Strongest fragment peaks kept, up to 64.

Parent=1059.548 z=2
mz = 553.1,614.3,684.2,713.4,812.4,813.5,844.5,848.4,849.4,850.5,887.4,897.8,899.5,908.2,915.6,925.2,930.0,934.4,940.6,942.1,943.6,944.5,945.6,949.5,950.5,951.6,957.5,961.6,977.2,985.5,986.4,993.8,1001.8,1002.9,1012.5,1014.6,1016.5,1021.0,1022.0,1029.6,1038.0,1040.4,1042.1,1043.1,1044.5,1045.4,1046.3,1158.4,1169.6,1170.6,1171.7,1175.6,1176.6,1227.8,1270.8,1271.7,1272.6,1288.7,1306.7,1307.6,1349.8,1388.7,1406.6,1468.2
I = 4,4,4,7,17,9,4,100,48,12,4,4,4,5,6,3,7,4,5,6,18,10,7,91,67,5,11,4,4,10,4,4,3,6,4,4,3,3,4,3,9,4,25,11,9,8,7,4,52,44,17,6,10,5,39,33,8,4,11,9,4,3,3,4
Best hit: DAVAAADVVMILTPDEFQGR
Confidence: very likely
PTMs: none
Calculated monoisotopic mass: 2117.0463 Da
Intensity explained: 70%
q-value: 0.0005
Observed mass: 2117.081 Da
Stretches of unproven order: D1-D7, P14-R20
Fragment ions:
848.4	y7
949.5	y8
1175.6	y10
1306.7	y11
614.3	b7
713.4	b8
812.4	b9
943.6	b10
1169.6	b12
1270.8	b13
1044.5	y9-H2O
1288.7	y11-H2O
1388.7	y12-NH3
957.5	y18-H2O++
1349.8	b14-H2O
813.5	b9 M+1
849.4	y7 M+1
944.5	b10 M+1
950.5	y8 M+1
1170.6	b12 M+1
1271.7	b13 M+1
1307.6	y11 M+1

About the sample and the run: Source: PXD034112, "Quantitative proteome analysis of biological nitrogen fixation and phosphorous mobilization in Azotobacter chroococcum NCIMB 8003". Sample conditions: organism: Azotobacter chroococcum; strain: NCIMB 8003; material: cells. The sample was digested using trypsin. MS instrument: Orbitrap Fusion | fragmentation: CID. Low-resolution MS/MS; allow 0.5 m/z on fragment masses.